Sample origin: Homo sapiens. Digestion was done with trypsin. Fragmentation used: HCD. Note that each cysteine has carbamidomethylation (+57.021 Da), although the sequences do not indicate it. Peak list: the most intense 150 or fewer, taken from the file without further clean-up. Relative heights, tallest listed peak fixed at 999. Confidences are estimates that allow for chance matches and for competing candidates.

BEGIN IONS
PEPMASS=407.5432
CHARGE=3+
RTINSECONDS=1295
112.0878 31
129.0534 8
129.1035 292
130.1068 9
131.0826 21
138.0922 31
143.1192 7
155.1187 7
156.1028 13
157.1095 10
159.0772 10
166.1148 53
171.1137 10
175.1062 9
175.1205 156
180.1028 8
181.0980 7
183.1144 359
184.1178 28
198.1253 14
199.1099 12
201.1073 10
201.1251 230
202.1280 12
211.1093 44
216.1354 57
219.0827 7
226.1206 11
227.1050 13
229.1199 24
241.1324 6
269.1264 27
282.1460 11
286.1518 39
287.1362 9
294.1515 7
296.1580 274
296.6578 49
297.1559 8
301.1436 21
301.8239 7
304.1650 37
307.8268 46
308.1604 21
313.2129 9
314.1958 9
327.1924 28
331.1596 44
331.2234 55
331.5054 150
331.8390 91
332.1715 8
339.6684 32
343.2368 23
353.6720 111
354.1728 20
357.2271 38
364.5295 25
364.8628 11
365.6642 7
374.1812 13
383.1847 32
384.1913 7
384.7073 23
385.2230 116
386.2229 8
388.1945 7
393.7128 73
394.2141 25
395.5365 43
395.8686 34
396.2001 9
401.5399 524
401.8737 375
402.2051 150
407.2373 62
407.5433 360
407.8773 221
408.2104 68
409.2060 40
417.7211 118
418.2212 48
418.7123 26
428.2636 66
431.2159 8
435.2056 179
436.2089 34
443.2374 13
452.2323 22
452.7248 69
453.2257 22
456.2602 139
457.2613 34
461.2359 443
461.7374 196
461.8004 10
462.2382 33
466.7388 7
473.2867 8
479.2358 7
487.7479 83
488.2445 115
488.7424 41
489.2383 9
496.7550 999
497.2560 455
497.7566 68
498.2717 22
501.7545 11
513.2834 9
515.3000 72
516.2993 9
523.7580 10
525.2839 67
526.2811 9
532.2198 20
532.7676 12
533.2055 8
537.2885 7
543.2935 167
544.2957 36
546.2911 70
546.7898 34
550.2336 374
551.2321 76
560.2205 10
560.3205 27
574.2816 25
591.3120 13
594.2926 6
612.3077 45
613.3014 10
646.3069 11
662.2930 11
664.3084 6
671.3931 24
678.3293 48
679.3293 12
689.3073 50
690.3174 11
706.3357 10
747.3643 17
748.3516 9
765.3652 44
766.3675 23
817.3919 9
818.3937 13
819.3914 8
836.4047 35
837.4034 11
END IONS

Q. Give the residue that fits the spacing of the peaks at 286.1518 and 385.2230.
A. The gap equals 99.0712 and corresponds to valine (V), which has a residue mass of 99.0684.

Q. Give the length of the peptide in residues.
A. It contains 10 residues.

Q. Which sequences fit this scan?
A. {"REVASKDMER": "90%"}

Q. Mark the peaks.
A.
immonium R-NH3 112.09
y1-H2O 157.11
y1 175.12
b2-NH3 269.13
b2 286.15
y2-NH3 287.14
y2 304.17
b6-H2O^2 327.19
y5^2 339.67
a3 357.23
y6-H2O^2 374.18
y6^2 383.18
b7-H2O^2 384.71
b3 385.22
b3+i 386.22
b7^2 393.71
b7^2+i 394.21
prec-H2O^3 401.54
prec-H2O^3+i 401.87
internal ASKD 402.21
prec^3 407.54
prec^3+i 407.88
prec^3+2i 408.21
a4 428.26
y3 435.21
y3+i 436.21
b4 456.26
b4+i 457.26
a5 515.30
a5+i 516.30
b9^2 523.76
b5-H2O 525.28
y4-H2O 532.22
y4-NH3 533.21
b5 543.29
b5+i 544.30
y4 550.23
y4+i 551.23
b6 671.39
y5 678.33
y5+i 679.33
y6 765.37
y6+i 766.37
y7-H2O 818.39
y7-H2O+i 819.39
y7 836.40
y7+i 837.40

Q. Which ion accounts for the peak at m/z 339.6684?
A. You are looking at y5^2 at m/z 339.6684, which corresponds to the last 5 residues (KDMER), charge 2+.

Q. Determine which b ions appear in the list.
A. b2, b3, b4, b5, b6, b7 and b9.

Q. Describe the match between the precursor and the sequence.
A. The m/z should be 407.5399 in theory, so the error is +8.1 ppm.

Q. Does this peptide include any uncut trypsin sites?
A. The count is 2, after R1 and K6.